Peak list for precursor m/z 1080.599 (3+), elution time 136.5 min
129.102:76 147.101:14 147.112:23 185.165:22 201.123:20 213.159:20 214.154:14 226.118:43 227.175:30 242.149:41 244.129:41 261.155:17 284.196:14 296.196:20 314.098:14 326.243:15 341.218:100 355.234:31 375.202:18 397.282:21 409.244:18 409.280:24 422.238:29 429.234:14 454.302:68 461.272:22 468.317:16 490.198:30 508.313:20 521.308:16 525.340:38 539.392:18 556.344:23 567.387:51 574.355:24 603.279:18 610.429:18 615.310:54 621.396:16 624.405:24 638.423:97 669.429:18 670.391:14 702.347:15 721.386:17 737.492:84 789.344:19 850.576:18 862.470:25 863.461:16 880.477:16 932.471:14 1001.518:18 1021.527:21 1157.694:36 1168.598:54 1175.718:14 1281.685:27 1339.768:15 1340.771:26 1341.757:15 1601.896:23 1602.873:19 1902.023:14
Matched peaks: y1 (147.11), y2 (261.16), y4 (461.27), y5 (574.36), y10 (1157.69), b2 (213.16), b3 (341.22), b4 (454.30), b5 (567.39), b6 (638.42), b7 (737.49), b8 (850.58), b12 (1339.77), y1-H2O (129.10), y2-NH3 (244.13), y5-H2O (556.34), y6-H2O (669.43), y12-NH3 (1340.77), b6-NH3 (621.40), a2 (185.17), a5 (539.39), a6 (610.43), int(SL) (201.12), int(LQ-CO) (214.15), int(LL) (227.18), int(LQ) (242.15), int(LAV) (284.20), int(LQL) (355.23), int(LLAV) (397.28), int(LQLL) (468.32), int(IM[Oxidation]DN) (490.20)
Suggested sequence: VLQLLAVIM[Oxidation]DNIGEIDESLFN[Ammonia-loss]LLILSLNK - likely, 70% or another sequence or form - unlikely, 30%
Neutral mass: 3238.775 Da

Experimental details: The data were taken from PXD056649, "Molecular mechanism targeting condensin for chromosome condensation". Derived from Saccharomyces cerevisiae. Sample details: material: recombinant Sgo1 (350-590) with Ycg1 (6-932, delta 499-555)-Brn1 (384-529); treatment: BS3 crosslinking; extract: gel band, trypsin digest. Protease used: trypsin. For these measurements the instrument was Orbitrap Fusion Lumos.